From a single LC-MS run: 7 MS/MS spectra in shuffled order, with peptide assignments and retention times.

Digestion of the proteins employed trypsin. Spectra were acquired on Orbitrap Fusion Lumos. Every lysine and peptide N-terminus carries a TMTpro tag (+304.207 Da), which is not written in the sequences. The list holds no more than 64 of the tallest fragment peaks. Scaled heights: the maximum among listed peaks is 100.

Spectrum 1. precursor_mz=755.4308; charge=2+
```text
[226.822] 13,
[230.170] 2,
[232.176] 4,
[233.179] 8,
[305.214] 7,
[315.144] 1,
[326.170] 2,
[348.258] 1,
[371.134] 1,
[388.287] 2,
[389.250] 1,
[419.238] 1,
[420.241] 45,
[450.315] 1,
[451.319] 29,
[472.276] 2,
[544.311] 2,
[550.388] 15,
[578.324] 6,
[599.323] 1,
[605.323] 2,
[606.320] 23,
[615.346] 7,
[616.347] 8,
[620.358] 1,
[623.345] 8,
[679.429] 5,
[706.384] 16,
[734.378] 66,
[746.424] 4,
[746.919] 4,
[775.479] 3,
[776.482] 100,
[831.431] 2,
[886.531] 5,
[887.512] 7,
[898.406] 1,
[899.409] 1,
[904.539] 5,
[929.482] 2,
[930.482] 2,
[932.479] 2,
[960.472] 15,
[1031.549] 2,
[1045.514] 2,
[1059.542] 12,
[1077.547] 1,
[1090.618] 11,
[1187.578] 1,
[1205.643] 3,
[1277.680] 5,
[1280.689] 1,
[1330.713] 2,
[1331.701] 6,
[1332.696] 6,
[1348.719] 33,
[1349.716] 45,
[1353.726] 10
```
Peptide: DWQPEVK
Certainty: 99%
Annotated peaks: whole tag at 305.214, int WQ at 315.144, int PEV at 326.170, b1 at 420.241, y1 at 451.319, y2 at 550.388, a2 at 578.324, b2 at 606.320, y3 at 679.429, a3 at 706.384, b3 at 734.378, prec-H2O++ at 746.424, prec-NH3++ at 746.919, y4 at 776.482, b4 at 831.431, y5-H2O at 886.531, y5-NH3 at 887.512, y5 at 904.539, a5 at 932.479, b5 at 960.472, a6 at 1031.549, b6 at 1059.542, y6 at 1090.618
Elution time: 58.6 minutes

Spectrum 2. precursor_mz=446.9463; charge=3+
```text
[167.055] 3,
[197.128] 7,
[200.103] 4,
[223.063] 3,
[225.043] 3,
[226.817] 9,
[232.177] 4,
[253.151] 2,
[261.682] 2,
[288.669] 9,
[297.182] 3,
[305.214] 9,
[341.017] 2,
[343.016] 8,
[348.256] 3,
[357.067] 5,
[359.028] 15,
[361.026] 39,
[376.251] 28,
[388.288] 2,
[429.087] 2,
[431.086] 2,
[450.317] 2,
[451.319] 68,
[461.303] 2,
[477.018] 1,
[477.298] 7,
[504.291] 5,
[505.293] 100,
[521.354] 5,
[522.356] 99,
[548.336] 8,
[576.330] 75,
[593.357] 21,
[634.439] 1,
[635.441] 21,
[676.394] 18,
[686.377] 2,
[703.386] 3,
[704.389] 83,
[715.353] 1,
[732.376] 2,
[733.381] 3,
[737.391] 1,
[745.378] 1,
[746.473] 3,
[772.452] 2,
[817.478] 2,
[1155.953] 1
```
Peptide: AEAQIAK
Certainty: 98%
Annotated peaks: int AQ at 200.103, y2++ at 261.682, whole tag at 305.214, a1 at 348.256, b1 at 376.251, y1 at 451.319, a2 at 477.298, b2 at 505.293, y2 at 522.356, a3 at 548.336, b3 at 576.330, y3 at 635.441, a4 at 676.394, b4-H2O at 686.377, b4 at 704.389, y4-NH3 at 746.473, b5 at 817.478
Elution time: 45.3 minutes

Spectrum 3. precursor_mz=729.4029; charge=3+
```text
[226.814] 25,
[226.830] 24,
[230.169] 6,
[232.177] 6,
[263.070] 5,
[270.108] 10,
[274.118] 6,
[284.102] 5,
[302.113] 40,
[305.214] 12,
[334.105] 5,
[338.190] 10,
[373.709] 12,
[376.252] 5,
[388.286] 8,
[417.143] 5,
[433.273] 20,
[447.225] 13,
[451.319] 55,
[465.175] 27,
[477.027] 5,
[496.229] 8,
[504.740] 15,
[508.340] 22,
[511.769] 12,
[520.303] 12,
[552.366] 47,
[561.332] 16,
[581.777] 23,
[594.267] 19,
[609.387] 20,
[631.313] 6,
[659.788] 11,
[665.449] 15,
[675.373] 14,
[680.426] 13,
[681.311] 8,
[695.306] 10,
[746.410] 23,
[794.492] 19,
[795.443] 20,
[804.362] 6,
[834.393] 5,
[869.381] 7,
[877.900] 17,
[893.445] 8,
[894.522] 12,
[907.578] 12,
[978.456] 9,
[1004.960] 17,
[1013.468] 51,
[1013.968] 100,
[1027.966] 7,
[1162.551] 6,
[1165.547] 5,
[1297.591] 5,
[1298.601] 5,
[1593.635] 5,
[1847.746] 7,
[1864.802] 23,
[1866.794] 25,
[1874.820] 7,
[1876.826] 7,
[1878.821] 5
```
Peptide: AGQNAM(ox)DATVLEITK
Certainty: 99%
Annotated peaks: whole tag at 305.214, int AM(ox)D at 334.105, b1 at 376.252, b2 at 433.273, y1 at 451.319, y2 at 552.366, b3 at 561.332, y3 at 665.449, b4 at 675.373, b5 at 746.410, y4 at 794.492, b6 at 893.445, y5 at 907.578, b9-H2O at 1162.551
Elution time: 66.6 minutes

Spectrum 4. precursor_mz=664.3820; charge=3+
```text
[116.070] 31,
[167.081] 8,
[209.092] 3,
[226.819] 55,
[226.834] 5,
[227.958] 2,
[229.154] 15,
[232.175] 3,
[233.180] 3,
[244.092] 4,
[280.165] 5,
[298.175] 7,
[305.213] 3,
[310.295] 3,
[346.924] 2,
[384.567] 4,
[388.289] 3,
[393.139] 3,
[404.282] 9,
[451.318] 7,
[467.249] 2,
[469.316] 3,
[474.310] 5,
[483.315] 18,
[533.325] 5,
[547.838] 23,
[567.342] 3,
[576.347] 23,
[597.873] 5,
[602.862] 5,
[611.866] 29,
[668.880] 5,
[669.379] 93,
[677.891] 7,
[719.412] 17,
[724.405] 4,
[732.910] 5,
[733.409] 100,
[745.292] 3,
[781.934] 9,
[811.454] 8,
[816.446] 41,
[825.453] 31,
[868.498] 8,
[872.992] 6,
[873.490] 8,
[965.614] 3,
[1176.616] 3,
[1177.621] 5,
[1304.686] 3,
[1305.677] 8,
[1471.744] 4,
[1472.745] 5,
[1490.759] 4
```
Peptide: VEKEGADQPSILP
Certainty: 99%
Annotated peaks: y1 at 116.070, y2 at 229.154, int DQ at 244.092, int PSI-H2O at 280.165, int PSI at 298.175, whole tag at 305.213, b1 at 404.282, b3-H2O++ at 474.310, b3++ at 483.315, b2 at 533.325, b4++ at 547.838, b5-H2O++ at 567.342, b5++ at 576.347, b6-H2O++ at 602.862, b6++ at 611.866, b7++ at 669.379, b8-H2O++ at 724.405, b8++ at 733.409, b9++ at 781.934, b10-H2O++ at 816.446, b10++ at 825.453, b11-H2O++ at 872.992, b11-H2O++ isotope at 873.490
Elution time: 68.0 minutes

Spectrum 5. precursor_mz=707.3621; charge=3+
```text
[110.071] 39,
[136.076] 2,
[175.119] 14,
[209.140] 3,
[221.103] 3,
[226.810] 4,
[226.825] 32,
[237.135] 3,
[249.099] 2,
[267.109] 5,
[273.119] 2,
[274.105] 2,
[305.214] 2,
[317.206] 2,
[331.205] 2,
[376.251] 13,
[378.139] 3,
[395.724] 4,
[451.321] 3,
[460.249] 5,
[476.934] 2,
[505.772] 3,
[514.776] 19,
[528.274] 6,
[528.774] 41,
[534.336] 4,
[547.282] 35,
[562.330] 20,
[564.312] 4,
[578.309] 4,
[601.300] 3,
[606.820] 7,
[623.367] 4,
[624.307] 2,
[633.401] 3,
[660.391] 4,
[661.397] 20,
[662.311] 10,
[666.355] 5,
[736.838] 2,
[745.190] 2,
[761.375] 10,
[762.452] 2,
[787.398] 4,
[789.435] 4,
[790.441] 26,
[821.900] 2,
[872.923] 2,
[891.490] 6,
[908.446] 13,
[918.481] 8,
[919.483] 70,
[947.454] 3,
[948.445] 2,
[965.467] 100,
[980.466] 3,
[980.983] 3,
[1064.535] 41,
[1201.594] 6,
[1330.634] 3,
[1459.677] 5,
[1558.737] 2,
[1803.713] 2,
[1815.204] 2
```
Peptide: AWVEEHVGFVDSAVDR
Certainty: 99%
Annotated peaks: immonium H at 110.071, y1 at 175.119, int HV-CO at 209.140, int HV at 237.135, int EH-H2O at 249.099, int EH at 267.109, y2-NH3 at 273.119, int DSA at 274.105, whole tag at 305.214, b1 at 376.251, y4 at 460.249, b6++ at 528.774, a2 at 534.336, y5 at 547.282, b2 at 562.330, b7++ at 578.309, y11++ at 601.300, b8++ at 606.820, a3 at 633.401, b3 at 661.397, y6 at 662.311, y7 at 761.375, b11++ at 787.398, b4 at 790.441, y15++ at 872.923, a5 at 891.490, y8 at 908.446, b5 at 919.483, y9-H2O at 947.454, y9-NH3 at 948.445, y9 at 965.467, y10 at 1064.535, y11 at 1201.594, y12 at 1330.634, y13 at 1459.677, y14 at 1558.737
Elution time: 72.7 minutes

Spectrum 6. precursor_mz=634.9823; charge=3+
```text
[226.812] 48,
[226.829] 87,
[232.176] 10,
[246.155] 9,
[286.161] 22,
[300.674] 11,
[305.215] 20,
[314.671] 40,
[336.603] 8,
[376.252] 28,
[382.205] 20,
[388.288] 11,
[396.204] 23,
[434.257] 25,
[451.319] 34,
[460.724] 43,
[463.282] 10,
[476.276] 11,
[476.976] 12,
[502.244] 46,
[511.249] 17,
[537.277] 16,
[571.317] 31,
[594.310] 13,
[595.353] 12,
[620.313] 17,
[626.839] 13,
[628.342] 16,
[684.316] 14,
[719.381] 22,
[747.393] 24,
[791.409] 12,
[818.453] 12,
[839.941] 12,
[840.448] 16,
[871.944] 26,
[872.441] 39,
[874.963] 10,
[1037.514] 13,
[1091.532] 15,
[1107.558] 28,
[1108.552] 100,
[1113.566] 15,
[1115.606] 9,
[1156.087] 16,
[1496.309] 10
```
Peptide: EHGYETVVM(ox)GASFR
Certainty: 99%
Annotated peaks: b2++ at 286.161, whole tag at 305.215, b3++ at 314.671, b4++ at 396.204, b1 at 434.257, b5++ at 460.724, b6-H2O++ at 502.244, b6++ at 511.249, y5 at 537.277, b2 at 571.317, y6-CH4SO at 620.313, b3 at 628.342, y6 at 684.316, y7-CH4SO at 719.381, b4 at 791.409, y8-CH4SO at 818.453
Elution time: 52.3 minutes

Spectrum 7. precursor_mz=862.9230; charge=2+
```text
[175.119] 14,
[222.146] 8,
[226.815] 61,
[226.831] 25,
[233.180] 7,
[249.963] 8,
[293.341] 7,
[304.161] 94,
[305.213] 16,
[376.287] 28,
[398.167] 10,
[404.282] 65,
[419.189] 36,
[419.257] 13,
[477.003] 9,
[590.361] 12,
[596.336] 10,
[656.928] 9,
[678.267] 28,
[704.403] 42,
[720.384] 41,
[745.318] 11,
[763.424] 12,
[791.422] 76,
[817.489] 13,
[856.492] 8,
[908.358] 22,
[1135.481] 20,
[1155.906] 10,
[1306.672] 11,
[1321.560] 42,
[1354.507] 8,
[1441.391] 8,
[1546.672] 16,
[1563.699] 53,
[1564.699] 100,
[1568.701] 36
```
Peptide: VWNITEGSDDER
Certainty: 99%
Annotated peaks: y1 at 175.119, y2 at 304.161, whole tag at 305.213, a1 at 376.287, b1 at 404.282, y3 at 419.189, b2 at 590.361, y6 at 678.267, b3 at 704.403, b4 at 817.489, y8 at 908.358, y10 at 1135.481, y11 at 1321.560
Elution time: 63.7 minutes